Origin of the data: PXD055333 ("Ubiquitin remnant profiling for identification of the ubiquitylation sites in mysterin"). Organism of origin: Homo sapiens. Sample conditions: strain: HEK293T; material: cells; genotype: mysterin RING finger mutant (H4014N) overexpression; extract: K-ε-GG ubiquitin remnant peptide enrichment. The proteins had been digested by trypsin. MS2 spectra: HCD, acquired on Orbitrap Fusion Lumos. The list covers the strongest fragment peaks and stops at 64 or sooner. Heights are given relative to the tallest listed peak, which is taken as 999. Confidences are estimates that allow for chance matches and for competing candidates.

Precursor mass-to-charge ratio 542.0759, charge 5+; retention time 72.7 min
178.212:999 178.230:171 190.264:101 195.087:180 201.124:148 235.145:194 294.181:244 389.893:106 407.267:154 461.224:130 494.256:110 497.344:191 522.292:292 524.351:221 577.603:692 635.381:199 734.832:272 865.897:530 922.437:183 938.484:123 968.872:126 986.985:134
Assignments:
- y2, 294.181
- y3, 407.267
- y4, 522.292
- y5, 635.381
- b11(3+), 461.224
- b14(2+), 865.897
- b14(3+), 577.603
- b15(2+), 922.437
- a2, 235.145
Best hit: YVK(gg)NTHATTHNAYDLEVIDIFK
P(correct): 0.90
Backbone bonds with an ion: 7 of 21; Source protein: Poly [ADP-ribose] polymerase 1 (PARP1, P09874)